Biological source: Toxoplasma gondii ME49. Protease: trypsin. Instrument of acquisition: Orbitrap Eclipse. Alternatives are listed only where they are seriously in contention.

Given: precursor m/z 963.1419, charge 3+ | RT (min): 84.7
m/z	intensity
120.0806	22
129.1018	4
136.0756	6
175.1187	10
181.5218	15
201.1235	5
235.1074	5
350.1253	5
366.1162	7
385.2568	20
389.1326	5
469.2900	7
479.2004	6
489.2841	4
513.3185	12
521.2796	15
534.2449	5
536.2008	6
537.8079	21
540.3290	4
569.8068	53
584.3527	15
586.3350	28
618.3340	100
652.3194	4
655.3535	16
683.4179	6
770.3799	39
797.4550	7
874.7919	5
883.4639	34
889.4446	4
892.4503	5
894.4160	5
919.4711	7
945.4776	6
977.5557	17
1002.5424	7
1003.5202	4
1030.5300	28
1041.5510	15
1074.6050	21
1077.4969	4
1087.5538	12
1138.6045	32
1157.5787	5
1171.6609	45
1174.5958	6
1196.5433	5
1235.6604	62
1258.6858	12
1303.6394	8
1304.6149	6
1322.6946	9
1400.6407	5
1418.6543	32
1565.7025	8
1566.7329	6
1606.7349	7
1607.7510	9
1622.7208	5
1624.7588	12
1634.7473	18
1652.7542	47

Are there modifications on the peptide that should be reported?
Yes, record oxidation on M20.

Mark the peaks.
{"618.3340": "y12++", "1235.6604": "y12", "569.8068": "y11++", "1652.7542": "b16", "1171.6609": "y12-CH4SO", "770.3799": "b8", "883.4639": "b9", "1418.6543": "b14", "1138.6045": "y11", "1030.5300": "b10", "586.3350": "y12-CH4SO++", "120.0806": "imm(F)", "1074.6050": "y11-CH4SO", "537.8079": "y11-CH4SO++", "385.2568": "y3", "1634.7473": "b16-H2O", "977.5557": "y10-CH4SO", "655.3535": "b7", "1041.5510": "y10", "584.3527": "y6", "521.2796": "y10++", "1258.6858": "y13-CH4SO", "513.3185": "y5", "1087.5538": "b11", "1624.7588": "a16", "175.1187": "y1", "1322.6946": "y13", "1303.6394": "b13", "797.4550": "y8", "469.2900": "b5", "1002.5424": "a10", "683.4179": "y7", "1174.5958": "b12", "389.1326": "int. GSED", "235.1074": "int. FS", "1400.6407": "b14-H2O", "489.2841": "y10-CH4SO++", "540.3290": "b6", "652.3194": "b13++"}

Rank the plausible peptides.
RAAAVADDIFGSEDFSPPPM(+15.99)NVAGAPLR, probability 0.99

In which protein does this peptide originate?
Rhoptry neck protein RON5 (RON5, S8ERS3), residues 100 to 127.